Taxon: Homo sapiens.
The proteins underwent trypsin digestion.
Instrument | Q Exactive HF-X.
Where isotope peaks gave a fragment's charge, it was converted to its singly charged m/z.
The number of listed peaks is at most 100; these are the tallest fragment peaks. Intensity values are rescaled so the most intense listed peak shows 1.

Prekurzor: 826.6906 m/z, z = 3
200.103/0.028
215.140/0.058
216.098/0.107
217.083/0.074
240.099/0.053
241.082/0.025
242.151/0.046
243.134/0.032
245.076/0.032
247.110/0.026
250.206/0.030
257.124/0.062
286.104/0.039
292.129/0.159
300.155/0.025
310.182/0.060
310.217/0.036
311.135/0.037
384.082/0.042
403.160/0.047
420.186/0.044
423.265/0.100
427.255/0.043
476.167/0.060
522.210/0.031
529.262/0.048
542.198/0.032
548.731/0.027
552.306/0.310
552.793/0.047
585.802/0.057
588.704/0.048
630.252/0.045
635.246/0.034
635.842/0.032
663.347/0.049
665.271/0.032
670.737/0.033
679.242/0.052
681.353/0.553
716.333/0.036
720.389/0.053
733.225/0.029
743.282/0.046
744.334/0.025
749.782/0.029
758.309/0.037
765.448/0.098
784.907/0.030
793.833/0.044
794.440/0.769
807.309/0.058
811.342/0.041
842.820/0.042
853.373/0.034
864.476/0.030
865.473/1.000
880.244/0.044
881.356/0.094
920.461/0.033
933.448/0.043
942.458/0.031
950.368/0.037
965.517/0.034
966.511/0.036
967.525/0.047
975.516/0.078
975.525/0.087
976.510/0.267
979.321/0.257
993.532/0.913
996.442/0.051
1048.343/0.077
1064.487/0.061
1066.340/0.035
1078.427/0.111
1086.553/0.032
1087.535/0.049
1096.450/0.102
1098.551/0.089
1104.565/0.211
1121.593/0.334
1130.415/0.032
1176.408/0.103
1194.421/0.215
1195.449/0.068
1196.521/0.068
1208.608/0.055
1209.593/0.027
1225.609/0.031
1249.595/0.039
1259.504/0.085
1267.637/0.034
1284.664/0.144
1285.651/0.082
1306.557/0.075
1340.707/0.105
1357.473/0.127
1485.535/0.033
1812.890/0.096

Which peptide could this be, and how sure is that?
SES[Phospho]PDHM[Oxidation]VSQYQQALEEIER[Label:13C(6)] (98%)

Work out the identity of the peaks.
y2 = 310.182 | y3 = 423.265 | y4 = 552.306 | y5 = 681.353 | y6 = 794.440 | y7 = 865.473 | y8 = 993.532 | y9 = 1121.593 | y10 = 1284.664 | b2 = 217.083 | b3 = 384.082 | b6 = 733.225 | b7 = 880.244 | b8 = 979.321 | b9 = 1066.340 | b10 = 1194.421 | b11 = 1357.473 | b11++ = 679.242 | b12 = 1485.535 | b12++ = 743.282 | b13++ = 807.309 | b14++ = 842.820 | y5-H2O = 663.347 | y8-H2O = 975.516 | y8-NH3 = 976.510 | y9-NH3 = 1104.565 | y9-NH3++ = 552.793 | y10-NH3 = 1267.637 | y15-NH3++ = 933.448 | b3-H3PO4 = 286.104 | b6-H3PO4 = 635.246 | b8-H3PO4 = 881.356 | b9-H2O = 1048.343 | b10-H3PO4 = 1096.450 | b10-CH4SO = 1130.415 | b10-H2O = 1176.408 | b10-H3PO4++ = 548.731 | b10-H2O++ = 588.704 | b11-H3PO4 = 1259.504 | b11-H3PO4++ = 630.252 | b11-NH3++ = 670.737 | b13-H3PO4++ = 758.309 | b14-H3PO4++ = 793.833 | int. QA = 200.103 | int. LE-CO = 215.140 | int. SQ = 216.098 | int. LE = 243.134 | int. M[Oxidation]V = 247.110 | int. QQ = 257.124 | int. QY = 292.129 | int. QYQ = 420.186

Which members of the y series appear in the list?
y2, y3, y4, y5, y6, y7, y8, y9 and y10.

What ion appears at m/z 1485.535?
For m/z 1485.535, the assignment is b12: the first 12 residues (SESPDHMVSQYQ), charge 1+.

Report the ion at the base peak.
The signal at m/z 865.473 corresponds to y7, namely the last 7 residues (ALEEIER), charge 1+.

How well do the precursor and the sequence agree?
Taking 826.6911 as the calculated m/z, the error equals -0.5 ppm.